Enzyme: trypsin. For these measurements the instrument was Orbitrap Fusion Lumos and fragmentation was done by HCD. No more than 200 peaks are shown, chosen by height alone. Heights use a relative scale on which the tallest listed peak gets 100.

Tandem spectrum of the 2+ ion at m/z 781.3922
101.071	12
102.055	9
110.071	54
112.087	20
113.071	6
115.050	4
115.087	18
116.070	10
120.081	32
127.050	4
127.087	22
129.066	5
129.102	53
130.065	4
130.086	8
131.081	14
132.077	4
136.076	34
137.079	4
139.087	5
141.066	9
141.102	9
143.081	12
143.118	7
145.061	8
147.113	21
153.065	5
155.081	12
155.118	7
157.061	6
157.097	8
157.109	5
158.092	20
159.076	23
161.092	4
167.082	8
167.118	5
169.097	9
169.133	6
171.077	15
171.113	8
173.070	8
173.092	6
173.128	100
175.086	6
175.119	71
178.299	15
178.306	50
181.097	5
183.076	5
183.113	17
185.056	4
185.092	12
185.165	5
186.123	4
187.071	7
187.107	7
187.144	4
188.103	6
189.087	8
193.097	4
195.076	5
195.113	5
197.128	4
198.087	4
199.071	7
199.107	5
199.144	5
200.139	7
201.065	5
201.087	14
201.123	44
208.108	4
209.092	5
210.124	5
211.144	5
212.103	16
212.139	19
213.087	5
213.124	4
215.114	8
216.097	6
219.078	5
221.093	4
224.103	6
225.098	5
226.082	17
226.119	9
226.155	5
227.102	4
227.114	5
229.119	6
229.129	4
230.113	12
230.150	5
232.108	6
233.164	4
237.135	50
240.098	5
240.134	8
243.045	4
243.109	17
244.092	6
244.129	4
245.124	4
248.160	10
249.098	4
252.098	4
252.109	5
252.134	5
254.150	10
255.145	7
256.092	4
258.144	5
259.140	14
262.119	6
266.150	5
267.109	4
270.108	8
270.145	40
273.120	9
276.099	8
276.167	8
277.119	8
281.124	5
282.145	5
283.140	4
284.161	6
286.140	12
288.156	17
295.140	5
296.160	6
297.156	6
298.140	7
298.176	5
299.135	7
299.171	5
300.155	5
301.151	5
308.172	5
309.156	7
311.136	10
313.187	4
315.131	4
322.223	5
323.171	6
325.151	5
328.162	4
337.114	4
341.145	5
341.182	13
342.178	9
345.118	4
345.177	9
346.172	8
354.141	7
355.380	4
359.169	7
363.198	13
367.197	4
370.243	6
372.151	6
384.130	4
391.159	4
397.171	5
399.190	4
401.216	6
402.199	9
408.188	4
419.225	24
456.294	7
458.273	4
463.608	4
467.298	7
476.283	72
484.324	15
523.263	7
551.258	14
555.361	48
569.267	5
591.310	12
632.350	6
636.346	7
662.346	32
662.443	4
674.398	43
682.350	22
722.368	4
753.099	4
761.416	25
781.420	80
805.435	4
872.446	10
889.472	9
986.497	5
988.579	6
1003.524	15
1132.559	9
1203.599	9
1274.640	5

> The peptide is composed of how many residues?
15 amino acid residues.

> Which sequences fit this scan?
SLSAAENQVADLSTR
Match confidence: 0.99

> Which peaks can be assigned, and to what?
- 101.071: imm Q
- 102.055: imm E
- 112.087: imm R-NH3
- 157.109: y1-H2O
- 158.092: y1-NH3
- 173.128: a2
- 175.119: y1
- 183.113: b2-H2O
- 201.123: b2
- 212.103: int(SAA-H2O)
- 230.113: int(SAA)
- 259.140: y2-NH3
- 270.145: b3-H2O
- 276.167: y2
- 286.140: int(VAD)
- 288.156: b3
- 299.171: int(QVA)
- 300.155: int(ADL)
- 315.131: int(AEN)
- 341.182: b4-H2O
- 342.178: int(NQV)
- 346.172: y3-NH3
- 354.141: int(ENQ-H2O)
- 363.198: y3
- 372.151: int(ENQ)
- 458.273: y4-H2O
- 476.283: y4
- 591.310: y5
- 662.346: y6
- 761.416: y7
- 872.446: y8-NH3
- 889.472: y8
- 986.497: y9-NH3
- 1003.524: y9
- 1132.559: y10
- 1203.599: y11
- 1274.640: y12

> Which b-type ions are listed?
b2 and b3.